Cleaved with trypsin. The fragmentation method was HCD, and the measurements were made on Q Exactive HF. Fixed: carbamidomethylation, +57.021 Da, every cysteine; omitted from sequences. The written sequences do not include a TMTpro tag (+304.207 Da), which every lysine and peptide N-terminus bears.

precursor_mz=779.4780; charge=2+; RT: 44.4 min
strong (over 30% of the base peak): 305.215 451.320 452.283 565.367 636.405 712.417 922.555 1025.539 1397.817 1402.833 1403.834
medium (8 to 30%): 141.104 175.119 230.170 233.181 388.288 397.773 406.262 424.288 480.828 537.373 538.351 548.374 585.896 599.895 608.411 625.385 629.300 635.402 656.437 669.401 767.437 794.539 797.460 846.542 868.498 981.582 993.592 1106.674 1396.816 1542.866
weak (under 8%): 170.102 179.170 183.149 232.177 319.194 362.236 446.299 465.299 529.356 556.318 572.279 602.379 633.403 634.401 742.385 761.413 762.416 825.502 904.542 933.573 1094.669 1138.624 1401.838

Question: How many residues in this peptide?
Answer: The peptide is 9 residues long.

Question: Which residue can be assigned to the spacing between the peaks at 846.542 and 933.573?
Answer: The gap amounts to 87.031; the matching residue is serine (S) at residue mass 87.032.

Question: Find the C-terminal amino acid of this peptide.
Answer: Lysine (K)

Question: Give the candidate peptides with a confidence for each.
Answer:
  FLAPISSSK [confident, 99%]

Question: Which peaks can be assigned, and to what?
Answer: y1 at 451.320, y2 at 538.351, y3 at 625.385, y4 at 712.417, y5 at 825.502, y6 at 922.555, y7 at 993.592, y8 at 1106.674, b1 at 452.283, b2 at 565.367, b3 at 636.405, b5 at 846.542, b6 at 933.573, y6-H2O at 904.542, a1 at 424.288, a2 at 537.373, a3 at 608.411, intact tag at 305.215

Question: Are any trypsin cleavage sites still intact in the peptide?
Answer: Missed cleavages: none.

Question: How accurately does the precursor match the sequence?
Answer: m/z calculated: 779.4784. Resulting error: -0.6 ppm.

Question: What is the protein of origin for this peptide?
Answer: Protein arginine N-methyltransferase 5 (PRMT5, O14744), residues 471 to 479.

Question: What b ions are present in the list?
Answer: b1, b2, b3, b5 and b6.